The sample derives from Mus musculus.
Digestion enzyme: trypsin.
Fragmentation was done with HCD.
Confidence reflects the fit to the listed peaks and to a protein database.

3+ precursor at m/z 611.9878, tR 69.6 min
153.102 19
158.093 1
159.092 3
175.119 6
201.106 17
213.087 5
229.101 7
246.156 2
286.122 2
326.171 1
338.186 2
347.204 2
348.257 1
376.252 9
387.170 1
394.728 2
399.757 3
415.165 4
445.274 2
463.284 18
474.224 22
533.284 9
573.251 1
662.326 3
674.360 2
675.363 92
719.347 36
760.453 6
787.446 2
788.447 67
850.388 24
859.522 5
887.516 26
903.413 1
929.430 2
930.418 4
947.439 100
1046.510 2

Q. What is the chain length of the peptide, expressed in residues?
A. It has 14 residues.

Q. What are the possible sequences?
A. (tmtpro)-ASPDLVPMGEWTAR, 0.99

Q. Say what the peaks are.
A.
  158.093 y1-NH3
  159.092 imm W
  175.119 y1
  201.106 int(PM-CO)
  213.087 int(PD)
  229.101 int(PM)
  246.156 y2
  286.122 int(PMG)
  326.171 int(PDL)
  347.204 y3
  348.257 a1
  376.252 b1
  415.165 int(PMGE)
  445.274 b2-H2O
  463.284 b2
  474.224 y8++
  533.284 y4
  662.326 y5
  675.363 b4
  719.347 y6
  760.453 a5
  788.447 b5
  850.388 y7
  859.522 a6
  887.516 b6
  929.430 y8-H2O
  930.418 y8-NH3
  947.439 y8
  1046.510 y9

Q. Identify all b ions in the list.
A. b1, b2, b4, b5 and b6.

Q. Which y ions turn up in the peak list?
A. y1, y2, y3, y4, y5, y6, y7, y8 and y9.

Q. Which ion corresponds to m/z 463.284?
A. It is b2 at m/z 463.284: the first 2 residues (AS), charge 1+.